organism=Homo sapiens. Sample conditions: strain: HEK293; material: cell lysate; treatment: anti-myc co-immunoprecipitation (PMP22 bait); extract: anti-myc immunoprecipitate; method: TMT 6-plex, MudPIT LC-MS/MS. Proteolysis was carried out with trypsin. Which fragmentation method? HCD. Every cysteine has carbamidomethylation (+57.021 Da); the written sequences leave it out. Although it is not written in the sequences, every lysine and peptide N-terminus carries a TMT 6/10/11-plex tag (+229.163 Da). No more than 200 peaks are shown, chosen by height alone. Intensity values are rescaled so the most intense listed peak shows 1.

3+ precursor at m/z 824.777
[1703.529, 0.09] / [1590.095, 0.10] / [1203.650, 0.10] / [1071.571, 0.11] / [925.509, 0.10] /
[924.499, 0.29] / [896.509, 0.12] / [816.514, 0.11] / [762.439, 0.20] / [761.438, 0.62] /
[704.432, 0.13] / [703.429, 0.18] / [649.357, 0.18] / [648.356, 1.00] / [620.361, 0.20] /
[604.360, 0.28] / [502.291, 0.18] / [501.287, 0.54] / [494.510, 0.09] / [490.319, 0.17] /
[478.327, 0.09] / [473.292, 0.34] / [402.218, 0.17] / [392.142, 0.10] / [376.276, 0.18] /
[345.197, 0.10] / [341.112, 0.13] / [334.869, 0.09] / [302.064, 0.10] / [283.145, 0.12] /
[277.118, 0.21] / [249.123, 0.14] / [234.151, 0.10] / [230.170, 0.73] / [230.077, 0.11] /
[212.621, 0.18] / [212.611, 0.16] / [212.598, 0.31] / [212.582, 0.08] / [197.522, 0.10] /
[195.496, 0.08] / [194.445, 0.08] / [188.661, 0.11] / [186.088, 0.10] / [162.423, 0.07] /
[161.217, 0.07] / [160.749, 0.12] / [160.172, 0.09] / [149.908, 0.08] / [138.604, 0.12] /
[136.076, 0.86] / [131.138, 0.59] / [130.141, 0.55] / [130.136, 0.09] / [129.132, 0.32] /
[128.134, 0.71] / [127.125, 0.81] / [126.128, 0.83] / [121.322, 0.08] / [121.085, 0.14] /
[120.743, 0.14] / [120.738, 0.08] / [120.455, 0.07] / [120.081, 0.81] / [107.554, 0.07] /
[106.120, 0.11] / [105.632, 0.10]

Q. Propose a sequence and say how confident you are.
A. DGVFLYFEDNAGVIVNNK
How sure: 0.99
Next best: none found

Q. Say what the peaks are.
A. 120.081: imm F, 126.128: reporter, 127.125: reporter, 128.134: reporter, 129.132: reporter, 130.136: reporter, 130.141: reporter, 131.138: reporter, 136.076: imm Y, 186.088: int. NA, 230.077: int. DN, 230.170: tag ion, 249.123: int. FE-CO, 277.118: int. FE, 345.197: b1, 376.276: y1, 402.218: b2, 473.292: a3, 490.319: y2, 501.287: b3, 502.291: b3+i, 604.360: y3, 620.361: a4, 648.356: b4, 649.357: b4+i, 703.429: y4, 704.432: y4+i, 761.438: b5, 762.439: b5+i, 816.514: y5, 896.509: a6, 924.499: b6, 925.509: b6+i, 1071.571: b7

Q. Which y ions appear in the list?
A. y1, y2, y3, y4 and y5.